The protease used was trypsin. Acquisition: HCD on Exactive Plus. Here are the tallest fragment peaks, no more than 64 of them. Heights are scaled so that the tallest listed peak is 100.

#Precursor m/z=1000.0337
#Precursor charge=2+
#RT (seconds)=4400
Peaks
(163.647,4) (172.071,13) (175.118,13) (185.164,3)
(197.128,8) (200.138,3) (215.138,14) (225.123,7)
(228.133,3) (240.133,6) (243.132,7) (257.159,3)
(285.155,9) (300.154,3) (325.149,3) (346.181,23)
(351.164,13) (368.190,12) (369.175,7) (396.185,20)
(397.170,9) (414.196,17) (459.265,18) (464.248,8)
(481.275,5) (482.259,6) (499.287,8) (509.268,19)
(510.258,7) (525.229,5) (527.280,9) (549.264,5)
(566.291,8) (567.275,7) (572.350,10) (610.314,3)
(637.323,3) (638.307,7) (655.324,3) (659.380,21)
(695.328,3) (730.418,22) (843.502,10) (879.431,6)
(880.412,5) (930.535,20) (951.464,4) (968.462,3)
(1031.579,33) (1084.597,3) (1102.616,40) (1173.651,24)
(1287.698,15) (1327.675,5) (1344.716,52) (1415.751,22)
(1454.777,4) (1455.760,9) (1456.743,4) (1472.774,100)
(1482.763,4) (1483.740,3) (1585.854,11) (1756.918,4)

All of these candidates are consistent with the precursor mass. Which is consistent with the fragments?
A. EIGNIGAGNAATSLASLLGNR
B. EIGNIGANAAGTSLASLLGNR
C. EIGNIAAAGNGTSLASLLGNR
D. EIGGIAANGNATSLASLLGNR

A. Ion matches (b and y): 21 for A, 19 for B, 17 for C and 14 for D.

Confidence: secure
Fragment matches: 172.07 is GN internal, 175.12 is y(1), 200.14 is NI-CO internal, 215.14 is a(2), 225.12 is b(2)-H2O, 228.13 is NI internal, 243.13 is b(2), 285.16 is IGN internal, 300.15 is b(3), 346.18 is y(3), 396.19 is b(4)-H2O, 397.17 is b(4)-NH3, 414.20 is b(4), 459.27 is y(4), 499.29 is a(5), 509.27 is b(5)-H2O, 510.26 is b(5)-NH3, 527.28 is b(5), 566.29 is b(6)-H2O, 567.28 is b(6)-NH3, 572.35 is y(5), 637.32 is b(7)-H2O, 638.31 is b(7)-NH3, 659.38 is y(6), 695.33 is b(8)-NH3, 730.42 is y(7), 843.50 is y(8), 879.43 is b(10)-H2O, 880.41 is b(10)-NH3, 930.54 is y(9), 1031.58 is y(10), 1084.60 is y(11)-H2O, 1102.62 is y(11), 1173.65 is y(12), 1287.70 is y(13), 1344.72 is y(14), 1415.75 is y(15), 1455.76 is y(16)-NH3, 1472.77 is y(16), 1585.85 is y(17), 1756.92 is y(19)